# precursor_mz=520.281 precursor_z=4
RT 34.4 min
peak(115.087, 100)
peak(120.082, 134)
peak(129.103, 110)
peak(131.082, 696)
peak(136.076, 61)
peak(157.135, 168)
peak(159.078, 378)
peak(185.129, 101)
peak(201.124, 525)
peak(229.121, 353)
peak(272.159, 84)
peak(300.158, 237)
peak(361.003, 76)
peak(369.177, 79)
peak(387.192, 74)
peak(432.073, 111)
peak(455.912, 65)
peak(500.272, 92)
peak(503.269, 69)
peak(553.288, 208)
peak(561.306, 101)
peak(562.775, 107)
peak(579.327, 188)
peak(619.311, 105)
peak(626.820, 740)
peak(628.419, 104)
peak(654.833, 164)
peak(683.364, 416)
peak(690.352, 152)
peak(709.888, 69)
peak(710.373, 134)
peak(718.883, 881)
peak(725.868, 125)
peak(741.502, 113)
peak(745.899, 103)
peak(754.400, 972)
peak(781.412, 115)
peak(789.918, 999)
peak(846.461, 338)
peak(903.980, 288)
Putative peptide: SALDLAAALFTARTDREEK (99%)
Elemental formula: C89H148N26O31; Neutral mass: 2077.095 Da; Residues the ladder does not order: S1-A2, T11-D15, R16-K19
Peaks accounted for: Imm-F at 120.082 | y1-H2O at 129.103 | a2 at 131.082 | int(AL-CO) at 157.135 | b2 at 159.078 | int(AL) at 185.129 | int(LD-CO) at 201.124 | int(LD) at 229.121 | b3 at 272.159 | int(ALD) at 300.158 | b4-H2O at 369.177 | b4 at 387.192 | y11^3 at 455.912 | b5 at 500.272 | y13^3 at 503.269 | y9^2 at 553.288 | y4 at 561.306 | y10^2 at 626.820 | y11^2 at 683.364 | y12-H2O^2 at 709.888 | y12-NH3^2 at 710.373 | y12^2 at 718.883 | y13-NH3^2 at 745.899 | y13^2 at 754.400 | y14-NH3^2 at 781.412 | y14^2 at 789.918 | y15^2 at 846.461 | y16^2 at 903.980

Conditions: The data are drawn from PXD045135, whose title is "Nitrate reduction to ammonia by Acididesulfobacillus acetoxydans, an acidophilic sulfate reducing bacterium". Source species: Acididesulfobacillus acetoxydans. Conditions of this sample: strain: DSM 29876; material: cells; medium: anoxic basal medium with glycerol and yeast extract; time: mid-exponential phase; treatment: sulfate as electron acceptor (20 mM sulfate). Cleaved with trypsin. The measurements used Orbitrap Exploris 480 as the mass spectrometer and HCD for fragmentation.